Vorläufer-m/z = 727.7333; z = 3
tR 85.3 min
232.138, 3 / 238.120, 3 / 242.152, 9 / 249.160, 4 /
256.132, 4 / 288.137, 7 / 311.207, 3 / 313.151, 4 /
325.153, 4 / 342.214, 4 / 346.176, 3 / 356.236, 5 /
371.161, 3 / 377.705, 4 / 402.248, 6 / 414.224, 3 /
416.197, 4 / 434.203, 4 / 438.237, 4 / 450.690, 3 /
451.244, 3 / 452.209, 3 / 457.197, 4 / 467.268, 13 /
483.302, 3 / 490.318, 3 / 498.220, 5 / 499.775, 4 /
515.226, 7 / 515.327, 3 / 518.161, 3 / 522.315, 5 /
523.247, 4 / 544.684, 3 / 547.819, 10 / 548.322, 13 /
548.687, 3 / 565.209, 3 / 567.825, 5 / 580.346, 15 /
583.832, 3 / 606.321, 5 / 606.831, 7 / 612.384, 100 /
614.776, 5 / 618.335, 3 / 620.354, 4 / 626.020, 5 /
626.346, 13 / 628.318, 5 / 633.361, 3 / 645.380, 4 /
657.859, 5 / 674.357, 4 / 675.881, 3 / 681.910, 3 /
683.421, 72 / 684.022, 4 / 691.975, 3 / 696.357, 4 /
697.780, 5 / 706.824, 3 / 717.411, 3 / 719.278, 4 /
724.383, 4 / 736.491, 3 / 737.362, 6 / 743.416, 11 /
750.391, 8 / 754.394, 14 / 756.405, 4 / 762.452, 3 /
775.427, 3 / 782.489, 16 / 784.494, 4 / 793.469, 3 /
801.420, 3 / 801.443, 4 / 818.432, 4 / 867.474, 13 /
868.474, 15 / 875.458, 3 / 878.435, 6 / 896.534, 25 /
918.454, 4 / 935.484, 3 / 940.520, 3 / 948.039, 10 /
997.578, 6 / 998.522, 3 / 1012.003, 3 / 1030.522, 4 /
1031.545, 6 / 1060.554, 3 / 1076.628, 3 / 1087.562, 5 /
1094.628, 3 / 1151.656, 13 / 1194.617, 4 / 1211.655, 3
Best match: C[Propionamide]LPQIQLYGPTNVAPIINR
Est. probability: 0.98
Other candidates: nothing close
Calculated mass: 2180.1776 Da
Precursor mass error: +0.2 ppm
Explained intensity: 53%
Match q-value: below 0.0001
Protein: Copine-6 (CPNE6, O95741)
Residues: 400-418
Organism: Homo sapiens
Measured neutral mass: 2180.178 Da
Assigned peaks: 612.38: y5, 683.42: y6, 896.53: y8, 782.49: y7, 580.35: int PQIQL, 754.39: b6, 1151.66: y11, 548.32: y10++ isotope, 867.47: b7, 547.82: y10++, 242.15: int QI, 288.14: b2, 402.25: y3, 997.58: y9, 737.36: b6-NH3, 567.83: y11-NH3++, 1087.56: b9, 657.86: y12++, 256.13: int GPT, 313.15: int PTN, 342.21: y6++, 1094.63: y10, 1076.63: y10-H2O, 515.33: y4, 238.12: int GPT-H2O

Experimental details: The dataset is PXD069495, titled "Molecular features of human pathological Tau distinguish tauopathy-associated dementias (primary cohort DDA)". The biological source of the sample is Homo sapiens. Experimental condition: material: cerebral cortex; clinical group: chronic traumatic encephalopathy; extract: sarkosyl-insoluble fraction. Peptides were produced with trypsin as the protease. The data come from timsTOF Pro.